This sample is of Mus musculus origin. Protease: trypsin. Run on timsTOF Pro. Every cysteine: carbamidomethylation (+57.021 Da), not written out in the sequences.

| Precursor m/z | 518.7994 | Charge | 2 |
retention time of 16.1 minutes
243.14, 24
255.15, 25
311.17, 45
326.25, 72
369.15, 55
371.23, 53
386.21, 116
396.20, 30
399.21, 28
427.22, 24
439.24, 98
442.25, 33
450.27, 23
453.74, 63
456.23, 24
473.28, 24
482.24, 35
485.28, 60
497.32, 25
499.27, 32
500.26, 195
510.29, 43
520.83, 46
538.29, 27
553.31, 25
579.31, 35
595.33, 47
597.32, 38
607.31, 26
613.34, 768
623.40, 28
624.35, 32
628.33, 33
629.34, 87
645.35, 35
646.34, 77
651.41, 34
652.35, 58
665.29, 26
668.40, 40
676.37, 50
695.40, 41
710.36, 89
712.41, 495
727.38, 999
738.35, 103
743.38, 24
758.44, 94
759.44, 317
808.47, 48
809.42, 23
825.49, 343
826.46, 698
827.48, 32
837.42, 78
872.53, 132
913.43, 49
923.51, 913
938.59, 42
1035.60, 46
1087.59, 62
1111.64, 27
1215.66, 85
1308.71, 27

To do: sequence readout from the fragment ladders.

The neutral mass calculated from the precursor m/z 518.7994 and charge 2+ is 1035.584 Da.

The y-ion series, read from the C-terminus, with a start of 19.018 (water plus a proton):
y ion 386.21: +367.19 = an unassigned stretch
y ion 485.28: +99.07 = V
y ion 613.34: +128.06 = Q
y ion 727.38: +114.04 = N
y ion 826.46: +99.08 = V
y ion 923.51: +97.05 = P
Whole peptide (MH+) minus the last y ion: 113.08 = L/I

Sequence with mass gaps: LPVNQV[gap 367.19]. Leu and Ile weigh the same, so both are written L.

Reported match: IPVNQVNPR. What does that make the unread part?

367.19 = NPR (calculated 367.197)
The peptide's calculated mass is 1035.583 Da.

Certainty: 99%
Peak annotations:
- y3, 386.21
- y4, 485.28
- y4^2, 243.14
- y5, 613.34
- y6, 727.38
- y7, 826.46
- y8, 923.51
- y2-NH3, 255.15
- y6-NH3, 710.36
- y7-NH3, 809.42
- y8-NH3^2, 453.74
- precursor-NH3^2, 510.29